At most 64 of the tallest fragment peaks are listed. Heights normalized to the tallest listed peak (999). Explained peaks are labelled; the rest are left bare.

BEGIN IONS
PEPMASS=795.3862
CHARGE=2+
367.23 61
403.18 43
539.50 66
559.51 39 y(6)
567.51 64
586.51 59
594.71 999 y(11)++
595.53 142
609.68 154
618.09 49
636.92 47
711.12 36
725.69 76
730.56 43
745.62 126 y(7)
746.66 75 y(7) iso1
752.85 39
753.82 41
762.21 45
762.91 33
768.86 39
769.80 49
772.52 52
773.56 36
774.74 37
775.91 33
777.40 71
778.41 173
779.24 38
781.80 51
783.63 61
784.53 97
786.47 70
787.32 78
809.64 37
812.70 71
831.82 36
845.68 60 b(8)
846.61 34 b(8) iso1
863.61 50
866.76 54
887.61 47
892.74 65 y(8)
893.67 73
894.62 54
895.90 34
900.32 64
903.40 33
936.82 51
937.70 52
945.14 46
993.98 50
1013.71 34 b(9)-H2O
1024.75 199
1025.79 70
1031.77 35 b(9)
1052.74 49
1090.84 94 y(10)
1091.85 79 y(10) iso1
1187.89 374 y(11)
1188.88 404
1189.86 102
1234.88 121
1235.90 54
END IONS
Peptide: EGSEPPTFWNALGGK
Assignment confidence: 0.98
PTMs: none
Formula: C72H104N18O23
Calculated mass: 1588.7522 Da
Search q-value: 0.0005
Protein match: HP domain-containing protein (SELMODRAFT_177604, D8S7L1)
Protein's organism: Selaginella moellendorffii
Order not shown by the fragments: E1-E4, P6-T7, N10-K15

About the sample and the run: This one is from Selaginella moellendorffii. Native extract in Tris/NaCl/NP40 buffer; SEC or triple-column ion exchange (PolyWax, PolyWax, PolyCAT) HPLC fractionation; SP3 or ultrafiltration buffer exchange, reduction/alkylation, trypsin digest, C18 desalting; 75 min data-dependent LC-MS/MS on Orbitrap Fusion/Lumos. Sample conditions: run type: fraction series; material: green tissue; extract: native protein extract, size exclusion chromatography; fraction: SEC fraction 23. Peptides were generated by digestion with trypsin. Measured on Orbitrap Fusion Lumos. Fragment tolerance: 0.5 m/z.